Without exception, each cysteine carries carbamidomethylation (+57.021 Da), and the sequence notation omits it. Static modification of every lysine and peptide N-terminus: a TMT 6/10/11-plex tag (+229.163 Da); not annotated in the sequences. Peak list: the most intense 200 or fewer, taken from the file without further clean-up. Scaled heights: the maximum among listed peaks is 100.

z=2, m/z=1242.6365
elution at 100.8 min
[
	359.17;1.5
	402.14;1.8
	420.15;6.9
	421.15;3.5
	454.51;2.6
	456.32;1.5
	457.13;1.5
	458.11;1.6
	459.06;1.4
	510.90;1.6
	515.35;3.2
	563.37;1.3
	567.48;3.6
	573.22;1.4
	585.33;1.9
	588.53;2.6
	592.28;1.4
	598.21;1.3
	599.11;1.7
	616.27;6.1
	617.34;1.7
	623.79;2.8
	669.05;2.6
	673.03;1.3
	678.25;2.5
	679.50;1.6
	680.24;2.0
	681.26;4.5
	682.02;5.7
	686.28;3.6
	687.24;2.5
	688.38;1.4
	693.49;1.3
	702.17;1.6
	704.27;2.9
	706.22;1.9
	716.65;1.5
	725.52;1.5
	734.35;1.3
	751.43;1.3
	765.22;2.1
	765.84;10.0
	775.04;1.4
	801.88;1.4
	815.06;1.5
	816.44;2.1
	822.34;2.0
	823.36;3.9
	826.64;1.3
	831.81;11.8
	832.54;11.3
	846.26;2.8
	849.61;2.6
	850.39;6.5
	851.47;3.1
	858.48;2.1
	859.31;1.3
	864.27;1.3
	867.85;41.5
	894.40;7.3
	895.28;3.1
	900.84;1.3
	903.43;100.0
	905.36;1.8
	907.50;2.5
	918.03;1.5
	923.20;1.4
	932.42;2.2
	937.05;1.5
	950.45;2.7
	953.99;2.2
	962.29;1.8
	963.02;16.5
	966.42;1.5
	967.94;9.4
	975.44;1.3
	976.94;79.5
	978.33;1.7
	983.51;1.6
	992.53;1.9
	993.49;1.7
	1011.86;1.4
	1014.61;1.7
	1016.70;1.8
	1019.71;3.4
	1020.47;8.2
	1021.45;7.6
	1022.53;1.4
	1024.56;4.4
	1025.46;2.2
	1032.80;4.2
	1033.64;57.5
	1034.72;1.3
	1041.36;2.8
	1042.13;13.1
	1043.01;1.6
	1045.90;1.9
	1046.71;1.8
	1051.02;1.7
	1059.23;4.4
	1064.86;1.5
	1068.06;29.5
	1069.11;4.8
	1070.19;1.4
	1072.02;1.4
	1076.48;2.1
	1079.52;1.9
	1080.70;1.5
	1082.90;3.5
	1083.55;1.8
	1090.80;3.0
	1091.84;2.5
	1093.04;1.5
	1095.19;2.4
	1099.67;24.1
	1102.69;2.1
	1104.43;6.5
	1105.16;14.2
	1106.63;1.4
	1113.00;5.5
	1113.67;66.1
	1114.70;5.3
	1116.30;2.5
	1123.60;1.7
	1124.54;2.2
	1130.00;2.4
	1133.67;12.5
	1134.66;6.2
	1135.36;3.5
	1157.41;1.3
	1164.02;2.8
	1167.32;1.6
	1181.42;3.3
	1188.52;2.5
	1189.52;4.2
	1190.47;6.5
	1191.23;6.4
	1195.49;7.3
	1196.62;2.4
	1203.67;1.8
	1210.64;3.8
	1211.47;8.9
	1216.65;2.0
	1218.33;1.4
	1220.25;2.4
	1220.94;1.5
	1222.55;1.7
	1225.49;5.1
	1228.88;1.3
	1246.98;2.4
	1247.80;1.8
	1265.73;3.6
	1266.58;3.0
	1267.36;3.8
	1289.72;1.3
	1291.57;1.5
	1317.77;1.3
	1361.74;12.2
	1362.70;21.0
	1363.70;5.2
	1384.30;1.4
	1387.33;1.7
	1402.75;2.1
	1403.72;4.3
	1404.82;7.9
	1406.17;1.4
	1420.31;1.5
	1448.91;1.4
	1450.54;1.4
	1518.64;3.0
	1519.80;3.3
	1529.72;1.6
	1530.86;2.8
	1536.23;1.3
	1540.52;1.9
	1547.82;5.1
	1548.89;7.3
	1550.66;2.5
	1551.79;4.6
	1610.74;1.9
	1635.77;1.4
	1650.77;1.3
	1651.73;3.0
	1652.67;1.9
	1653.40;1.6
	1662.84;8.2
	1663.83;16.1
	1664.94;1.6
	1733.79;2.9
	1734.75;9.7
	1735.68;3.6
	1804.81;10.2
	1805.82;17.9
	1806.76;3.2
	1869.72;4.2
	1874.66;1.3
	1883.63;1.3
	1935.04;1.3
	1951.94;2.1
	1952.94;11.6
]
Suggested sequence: EVGTPHGIILDSVDAAFICPGS
Assignment confidence: almost certain, 99%
PTMs: only the fixed ones | Explained intensity: 32% | Protein match: Hemopexin (HPX, P02790) | Precursor neutral mass: 2483.258 Da
Assignments:
420.15	y4
515.35	b3
616.27	b4
850.39	b6
907.50	b7
1020.47	b8
1133.67	b9
1361.74	b11
1547.82	b13
1662.84	b14
831.81	b14(2+)
1733.79	b15
867.85	b15(2+)
1804.81	b16
903.43	b16(2+)
832.54	b6-H2O
976.94	b17(2+) or y19-H2O(2+)
617.34	b4 iso1
851.47	b6 iso1
1134.66	b9 iso1

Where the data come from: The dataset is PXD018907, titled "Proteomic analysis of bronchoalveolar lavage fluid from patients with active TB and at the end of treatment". Species: Homo sapiens. Sample conditions: material: bronchoalveolar lavage fluid supernatant; mixed groups: active TB pretreatment and end of treatment in one TMT set; extract: albumin and IgG depleted, C18 StageTip fractionated peptides; fraction: fraction 5. Digest: trypsin. The instrument was Orbitrap Fusion Lumos, and the fragmentation method was CID. Expect fragment mass errors of up to 0.5 m/z.